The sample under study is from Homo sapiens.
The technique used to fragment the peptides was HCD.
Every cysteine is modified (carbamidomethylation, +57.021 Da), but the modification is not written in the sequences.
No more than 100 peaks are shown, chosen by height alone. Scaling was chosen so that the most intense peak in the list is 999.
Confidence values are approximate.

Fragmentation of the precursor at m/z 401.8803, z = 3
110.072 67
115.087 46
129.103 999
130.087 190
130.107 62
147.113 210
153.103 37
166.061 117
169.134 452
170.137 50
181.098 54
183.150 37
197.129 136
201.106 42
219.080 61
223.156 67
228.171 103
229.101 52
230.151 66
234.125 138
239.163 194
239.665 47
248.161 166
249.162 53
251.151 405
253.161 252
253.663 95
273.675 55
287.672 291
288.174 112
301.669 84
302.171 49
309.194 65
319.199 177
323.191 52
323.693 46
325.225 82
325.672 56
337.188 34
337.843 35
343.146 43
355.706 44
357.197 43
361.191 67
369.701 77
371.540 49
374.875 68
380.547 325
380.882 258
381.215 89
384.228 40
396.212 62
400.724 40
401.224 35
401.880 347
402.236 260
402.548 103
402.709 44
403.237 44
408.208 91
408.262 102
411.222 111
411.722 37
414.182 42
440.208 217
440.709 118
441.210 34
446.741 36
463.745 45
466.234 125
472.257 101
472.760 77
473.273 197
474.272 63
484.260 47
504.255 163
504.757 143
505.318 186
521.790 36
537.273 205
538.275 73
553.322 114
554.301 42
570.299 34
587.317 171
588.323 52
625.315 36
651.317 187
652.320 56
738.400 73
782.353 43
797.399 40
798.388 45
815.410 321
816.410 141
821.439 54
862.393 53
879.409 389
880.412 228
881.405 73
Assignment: PVKPMNAM(ox)ATK
Estimated confidence: 0.99
Molecular formula: C51H90N14O15S2
Calculated mass: 1202.6152 Da
Intensity explained: 66%
Protein's organism: Homo sapiens
Residues whose order the peaks leave open: P1-V2
Fragment ions: {"129.103": "y1-18", "130.087": "y1-17", "130.107": "y1-18 M+1", "147.113": "y1", "169.134": "a2", "170.137": "a2 M+1", "197.129": "b2", "230.151": "y2-18", "248.161": "y2", "249.162": "y2 M+1", "319.199": "y3", "325.225": "b3", "325.672": "b6-17^2+", "343.146": "PMN internal", "357.197": "KPM internal", "361.191": "b7-17^2+", "369.701": "b7^2+", "380.547": "precursor-64^3+", "380.882": "precursor-64^3+ M+1", "381.215": "precursor-64^3+ M+2", "401.880": "precursor^3+", "402.236": "y4-64", "403.237": "y4-64 M+1", "408.208": "y8-64^2+", "414.182": "PMNA internal", "440.208": "y8^2+", "440.709": "y8^2+ M+1", "441.210": "y8^2+ M+2", "466.234": "y4", "472.257": "y9-64^2+", "472.760": "y9-64^2+ M+1", "473.273": "y5-64", "474.272": "y5-64 M+1", "504.255": "y9^2+", "504.757": "y9^2+ M+1", "537.273": "y5", "538.275": "y5 M+1", "553.322": "b5", "587.317": "y6-64", "588.323": "y6-64 M+1", "651.317": "y6", "652.320": "y6 M+1", "738.400": "b7", "782.353": "y7", "815.410": "y8-64", "816.410": "y8-64 M+1", "821.439": "b8-64", "879.409": "y8", "880.412": "y8 M+1"}